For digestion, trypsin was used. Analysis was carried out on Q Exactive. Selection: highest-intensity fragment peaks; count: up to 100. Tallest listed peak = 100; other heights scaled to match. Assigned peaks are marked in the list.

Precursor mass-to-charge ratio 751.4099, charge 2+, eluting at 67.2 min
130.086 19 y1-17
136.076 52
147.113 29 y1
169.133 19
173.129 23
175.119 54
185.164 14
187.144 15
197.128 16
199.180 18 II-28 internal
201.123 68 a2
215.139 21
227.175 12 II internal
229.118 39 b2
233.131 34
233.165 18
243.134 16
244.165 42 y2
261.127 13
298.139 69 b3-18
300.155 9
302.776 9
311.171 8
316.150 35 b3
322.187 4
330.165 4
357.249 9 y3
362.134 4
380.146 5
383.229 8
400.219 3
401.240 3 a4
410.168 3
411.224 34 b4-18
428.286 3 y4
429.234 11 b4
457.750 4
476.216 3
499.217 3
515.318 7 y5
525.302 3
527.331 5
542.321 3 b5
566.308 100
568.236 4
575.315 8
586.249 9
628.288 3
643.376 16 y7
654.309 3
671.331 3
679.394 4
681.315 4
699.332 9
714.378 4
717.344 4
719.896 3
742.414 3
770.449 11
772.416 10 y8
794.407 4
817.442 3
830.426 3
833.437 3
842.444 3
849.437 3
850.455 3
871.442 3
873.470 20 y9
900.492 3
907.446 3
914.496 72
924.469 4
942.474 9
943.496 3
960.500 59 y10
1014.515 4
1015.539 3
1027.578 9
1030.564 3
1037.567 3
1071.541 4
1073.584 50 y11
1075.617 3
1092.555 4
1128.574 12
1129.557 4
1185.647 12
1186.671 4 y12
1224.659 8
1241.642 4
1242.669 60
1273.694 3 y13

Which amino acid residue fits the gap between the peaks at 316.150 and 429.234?
For a gap of 113.084, the match is leucine or isoleucine (L/I), with residue mass 113.084.

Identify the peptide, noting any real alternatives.
DLSIISTEGASALPK
Probability: 99%
Lower-ranked matches: n/a

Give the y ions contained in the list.
y1, y2, y3, y4, y5, y7, y8, y9, y10, y11, y12 and y13.